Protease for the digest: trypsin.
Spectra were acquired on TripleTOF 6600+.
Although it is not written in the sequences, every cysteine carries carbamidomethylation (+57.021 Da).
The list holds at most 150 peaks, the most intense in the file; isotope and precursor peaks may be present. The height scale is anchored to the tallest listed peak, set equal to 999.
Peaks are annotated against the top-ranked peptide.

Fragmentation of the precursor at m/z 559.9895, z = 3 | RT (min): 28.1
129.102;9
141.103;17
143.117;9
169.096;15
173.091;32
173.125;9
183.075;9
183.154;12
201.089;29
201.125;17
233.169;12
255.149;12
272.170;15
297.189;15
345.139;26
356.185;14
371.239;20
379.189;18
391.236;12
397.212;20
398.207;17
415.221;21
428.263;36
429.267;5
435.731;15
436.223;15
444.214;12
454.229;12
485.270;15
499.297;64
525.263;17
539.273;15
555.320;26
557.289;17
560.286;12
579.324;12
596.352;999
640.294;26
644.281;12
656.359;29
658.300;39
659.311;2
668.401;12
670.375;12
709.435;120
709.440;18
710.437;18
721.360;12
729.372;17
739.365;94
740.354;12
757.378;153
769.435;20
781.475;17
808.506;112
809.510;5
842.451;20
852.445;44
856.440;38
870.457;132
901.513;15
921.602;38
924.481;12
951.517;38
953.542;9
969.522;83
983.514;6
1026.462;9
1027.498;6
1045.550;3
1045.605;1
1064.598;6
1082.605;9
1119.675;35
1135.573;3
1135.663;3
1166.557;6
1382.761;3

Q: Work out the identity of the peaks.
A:
272.170: y2
371.239: y3
428.263: y4
499.297: y5
596.352: y6
709.435: y7
808.506: y8
921.602: y9
1135.663: y11
201.089: b2
415.221: b4
658.300: b7
757.378: b8
870.457: b9
969.522: b10
1082.605: b11
255.149: y2-NH3
579.324: y6-NH3
183.075: b2-H2O
397.212: b4-H2O
454.229: b5-H2O
525.263: b6-H2O
640.294: b7-H2O
739.365: b8-H2O
852.445: b9-H2O
951.517: b10-H2O
1064.598: b11-H2O
173.091: a2
141.103: PA-CO internal
169.096: PA internal
345.139: TGAD internal
429.267: y4 isotope
710.437: y7 isotope
809.510: y8 isotope

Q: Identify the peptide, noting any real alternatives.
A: EALTGADVIVIPAGVPR
Estimated probability: 99%
Lower-ranked matches: none

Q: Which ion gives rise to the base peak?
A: m/z 596.352 is y6: the last 6 residues (PAGVPR), charge 1+.

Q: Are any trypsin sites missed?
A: There are none.